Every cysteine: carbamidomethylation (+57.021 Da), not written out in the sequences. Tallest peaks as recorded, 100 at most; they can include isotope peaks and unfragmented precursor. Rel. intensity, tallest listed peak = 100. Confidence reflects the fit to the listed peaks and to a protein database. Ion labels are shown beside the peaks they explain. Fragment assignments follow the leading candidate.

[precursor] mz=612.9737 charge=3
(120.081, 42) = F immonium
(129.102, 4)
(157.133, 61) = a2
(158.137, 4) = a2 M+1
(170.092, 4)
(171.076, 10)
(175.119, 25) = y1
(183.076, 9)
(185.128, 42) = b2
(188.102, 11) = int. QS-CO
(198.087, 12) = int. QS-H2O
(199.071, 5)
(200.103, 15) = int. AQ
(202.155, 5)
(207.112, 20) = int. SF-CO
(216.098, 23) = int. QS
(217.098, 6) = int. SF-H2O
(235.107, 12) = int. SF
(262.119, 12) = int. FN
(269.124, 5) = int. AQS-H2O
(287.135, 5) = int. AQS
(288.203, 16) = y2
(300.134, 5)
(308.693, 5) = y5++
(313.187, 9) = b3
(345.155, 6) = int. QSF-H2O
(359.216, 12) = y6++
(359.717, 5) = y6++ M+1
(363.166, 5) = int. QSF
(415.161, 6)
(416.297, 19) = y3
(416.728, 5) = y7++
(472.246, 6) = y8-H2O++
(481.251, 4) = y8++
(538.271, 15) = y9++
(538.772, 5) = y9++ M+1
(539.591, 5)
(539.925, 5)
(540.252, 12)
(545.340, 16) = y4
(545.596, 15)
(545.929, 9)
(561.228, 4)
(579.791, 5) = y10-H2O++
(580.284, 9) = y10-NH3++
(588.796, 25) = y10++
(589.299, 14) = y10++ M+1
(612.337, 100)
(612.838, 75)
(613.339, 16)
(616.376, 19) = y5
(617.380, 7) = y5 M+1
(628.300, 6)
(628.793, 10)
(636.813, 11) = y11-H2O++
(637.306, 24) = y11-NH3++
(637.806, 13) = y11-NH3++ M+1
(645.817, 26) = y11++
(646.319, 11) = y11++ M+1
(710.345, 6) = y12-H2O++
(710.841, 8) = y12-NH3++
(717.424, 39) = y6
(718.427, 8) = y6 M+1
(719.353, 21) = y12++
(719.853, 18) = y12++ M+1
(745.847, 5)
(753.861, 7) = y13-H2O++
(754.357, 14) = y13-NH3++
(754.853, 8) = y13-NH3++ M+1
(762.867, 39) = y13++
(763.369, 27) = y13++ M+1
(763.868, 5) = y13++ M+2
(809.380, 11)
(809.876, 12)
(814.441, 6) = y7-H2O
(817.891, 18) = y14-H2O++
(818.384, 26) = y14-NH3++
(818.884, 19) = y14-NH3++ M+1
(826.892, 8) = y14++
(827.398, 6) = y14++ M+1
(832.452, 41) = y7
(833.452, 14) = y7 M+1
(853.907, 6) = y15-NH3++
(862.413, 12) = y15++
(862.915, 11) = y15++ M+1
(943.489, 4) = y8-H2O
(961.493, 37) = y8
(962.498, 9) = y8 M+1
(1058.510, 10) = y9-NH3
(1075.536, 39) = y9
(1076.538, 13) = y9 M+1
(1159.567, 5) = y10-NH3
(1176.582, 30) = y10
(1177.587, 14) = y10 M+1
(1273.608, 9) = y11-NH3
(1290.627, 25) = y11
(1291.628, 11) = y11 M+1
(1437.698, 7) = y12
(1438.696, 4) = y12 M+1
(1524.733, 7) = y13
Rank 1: LAQSFNTNEDTAEKLR (prob. 99%)
Mods: none
Chemical formula: C77H125N23O29
Mass error: -1.1 ppm
Explained intensity: 78%
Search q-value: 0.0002
Termini: one end was not made by the enzyme

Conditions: Protease: trypsin. How were the spectra acquired? On Orbitrap Exploris 480, using HCD.